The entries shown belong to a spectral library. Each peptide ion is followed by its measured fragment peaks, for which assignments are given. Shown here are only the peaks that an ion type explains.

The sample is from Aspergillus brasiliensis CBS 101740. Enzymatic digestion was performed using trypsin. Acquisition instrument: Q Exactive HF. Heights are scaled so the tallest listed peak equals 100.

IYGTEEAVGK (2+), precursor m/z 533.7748
84.081 4 Imm-K-NH3
86.097 100 Imm-L/I
129.102 9 y1-H2O+
130.086 2 y1-NH3+
136.075 87 Imm-Y
147.113 5 y1+
159.076 3 internal-GT
186.123 3 y2-H2O+
204.134 22 y2+
221.090 3 internal-YG
249.159 76 a2+
259.092 1 internal-EE
270.109 2 internal-GTE-H2O
277.154 14 b2+
288.117 2 internal-GTE
303.201 16 y3+
312.120 2 internal-EEA-H2O
330.128 5 internal-EEA
334.176 3 b3+
374.239 12 y4+
417.161 3 internal-GTEE
468.226 3 y9-H2O++
503.280 7 y5+
614.306 2 y6-H2O+
632.322 6 y6+
733.369 6 y7+
772.378 5 y8-H2O+
790.393 51 y8+
935.440 3 y9-H2O+
953.456 18 y9+
Est. probability: 99%

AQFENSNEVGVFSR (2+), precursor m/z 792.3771
120.081 65 Imm-F
175.119 42 y1+
183.076 59 b2-NH3+
200.103 99 b2+
277.116 35 internal-FE
409.222 42 y3+
565.306 97 y5+
664.378 38 y6+
907.463 50 y8+
994.495 38 y9+
1108.538 81 y10+
1237.572 57 y11+
1384.651 100 y12+
Est. probability: 99%

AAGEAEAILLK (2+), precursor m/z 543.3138
84.045 5 Imm-E-H2O
84.081 15 Imm-K-NH3
86.097 100 Imm-L/I
102.055 7 Imm-E
115.087 25 a2+
129.102 30 y1-H2O+
130.086 8 y1-NH3+
143.081 21 b2+
147.112 20 y1+
200.103 7 b3+
260.196 12 y2+
272.124 10 internal-AEA
373.280 16 y3+
385.207 5 internal-AEAI
401.166 9 internal-EAEA
557.396 7 y5+
757.482 10 y7+
Est. probability: 99%